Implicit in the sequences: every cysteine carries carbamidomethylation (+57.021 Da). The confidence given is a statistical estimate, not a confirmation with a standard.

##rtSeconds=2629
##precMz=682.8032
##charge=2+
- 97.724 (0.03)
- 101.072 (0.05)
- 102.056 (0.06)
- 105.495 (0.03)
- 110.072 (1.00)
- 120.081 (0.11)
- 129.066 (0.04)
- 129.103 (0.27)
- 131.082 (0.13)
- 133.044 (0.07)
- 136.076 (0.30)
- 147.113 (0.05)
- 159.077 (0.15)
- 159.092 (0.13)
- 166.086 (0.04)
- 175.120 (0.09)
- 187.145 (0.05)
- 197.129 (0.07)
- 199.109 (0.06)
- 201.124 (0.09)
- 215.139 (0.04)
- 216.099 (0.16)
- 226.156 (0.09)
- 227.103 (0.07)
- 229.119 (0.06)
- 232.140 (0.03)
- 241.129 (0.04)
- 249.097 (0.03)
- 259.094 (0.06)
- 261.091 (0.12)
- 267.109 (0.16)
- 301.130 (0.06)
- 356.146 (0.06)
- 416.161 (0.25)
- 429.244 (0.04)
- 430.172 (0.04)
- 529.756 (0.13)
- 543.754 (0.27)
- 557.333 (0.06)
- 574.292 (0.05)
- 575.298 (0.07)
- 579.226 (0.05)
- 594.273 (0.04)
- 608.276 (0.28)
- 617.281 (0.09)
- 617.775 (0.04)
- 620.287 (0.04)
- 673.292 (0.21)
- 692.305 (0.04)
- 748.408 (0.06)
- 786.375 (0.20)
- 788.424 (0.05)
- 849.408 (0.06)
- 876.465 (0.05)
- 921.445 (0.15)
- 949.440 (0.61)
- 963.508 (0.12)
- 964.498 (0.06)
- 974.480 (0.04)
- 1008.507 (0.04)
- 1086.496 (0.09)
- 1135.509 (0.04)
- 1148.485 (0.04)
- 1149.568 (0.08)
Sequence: TREGNDLYHEM
Certainty: 99%
Calculated monoisotopic mass: 1363.5827 Da; Matched intensity: 57%; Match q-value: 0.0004
Ions assigned: 416.161 -> y3, 579.226 -> y4, 692.305 -> y5, 673.292 -> b6, 786.375 -> b7, 949.440 -> b8, 1086.496 -> b9, 543.754 -> b9++, 608.276 -> b10++, 261.091 -> y2-H2O, 241.129 -> b2-NH3, 921.445 -> a8, 201.124 -> internal DL-CO, 229.119 -> internal DL, 249.097 -> internal HE-H2O, 267.109 -> internal HE, 301.130 -> internal YH, 430.172 -> internal YHE, 102.056 -> imm E, 110.072 -> imm H, 136.076 -> imm Y

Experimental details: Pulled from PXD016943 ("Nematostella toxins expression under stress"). In terms of species, the sample is from Nematostella vectensis. Conditions of this sample: material: whole polyps (3 females pooled); strain: North Carolina population; treatment: control (20 °C, normal conditions). The digest was prepared with trypsin. MS/MS on Q Exactive, fragmentation by HCD.